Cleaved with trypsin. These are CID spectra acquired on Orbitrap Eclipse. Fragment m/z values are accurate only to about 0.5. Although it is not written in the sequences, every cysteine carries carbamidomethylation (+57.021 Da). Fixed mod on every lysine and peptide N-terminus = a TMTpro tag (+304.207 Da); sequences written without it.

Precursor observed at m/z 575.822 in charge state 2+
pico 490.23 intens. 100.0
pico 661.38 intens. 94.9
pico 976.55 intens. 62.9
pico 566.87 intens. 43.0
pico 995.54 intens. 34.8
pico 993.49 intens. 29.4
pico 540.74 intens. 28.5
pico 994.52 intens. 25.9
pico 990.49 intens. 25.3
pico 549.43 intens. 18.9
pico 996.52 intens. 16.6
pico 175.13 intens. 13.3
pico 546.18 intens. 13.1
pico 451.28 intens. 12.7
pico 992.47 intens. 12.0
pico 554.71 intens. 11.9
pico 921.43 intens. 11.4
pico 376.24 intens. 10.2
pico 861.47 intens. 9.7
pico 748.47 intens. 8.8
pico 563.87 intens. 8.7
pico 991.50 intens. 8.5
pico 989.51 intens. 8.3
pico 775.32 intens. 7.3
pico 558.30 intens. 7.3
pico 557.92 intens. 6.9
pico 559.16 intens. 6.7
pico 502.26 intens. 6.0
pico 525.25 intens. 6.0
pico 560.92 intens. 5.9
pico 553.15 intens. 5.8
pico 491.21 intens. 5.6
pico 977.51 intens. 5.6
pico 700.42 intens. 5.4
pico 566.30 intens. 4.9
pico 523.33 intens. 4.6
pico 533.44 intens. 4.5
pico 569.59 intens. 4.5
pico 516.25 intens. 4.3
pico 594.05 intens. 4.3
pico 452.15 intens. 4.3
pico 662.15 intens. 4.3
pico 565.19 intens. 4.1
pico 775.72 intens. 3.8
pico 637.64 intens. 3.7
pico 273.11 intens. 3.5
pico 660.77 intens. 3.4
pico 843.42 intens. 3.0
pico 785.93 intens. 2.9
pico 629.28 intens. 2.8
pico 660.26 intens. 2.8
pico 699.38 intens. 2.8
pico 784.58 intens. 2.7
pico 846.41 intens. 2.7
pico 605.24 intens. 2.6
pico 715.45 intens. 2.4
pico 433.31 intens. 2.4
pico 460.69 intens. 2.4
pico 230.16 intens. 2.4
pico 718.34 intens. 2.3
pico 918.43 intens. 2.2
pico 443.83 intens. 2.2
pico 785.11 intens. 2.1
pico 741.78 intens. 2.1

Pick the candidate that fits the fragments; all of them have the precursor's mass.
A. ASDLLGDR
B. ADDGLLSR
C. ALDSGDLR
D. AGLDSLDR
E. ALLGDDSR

Candidate D: AGLDSLDR. b and y ions with a match: 7 for A, 7 for B, 8 for C, 12 for D and 6 for E.

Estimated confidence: 0.99
Fragment matches:
175.13	y1
273.11	y2-NH3
376.24	b1
433.31	b2
490.23	y4
491.21	y4 isotope
566.87	parent-H2O^2
605.24	y5
661.38	b4
700.42	y6-H2O
718.34	y6
748.47	b5
775.32	y7
843.42	b6-H2O
861.47	b6
976.55	b7
977.51	b7 isotope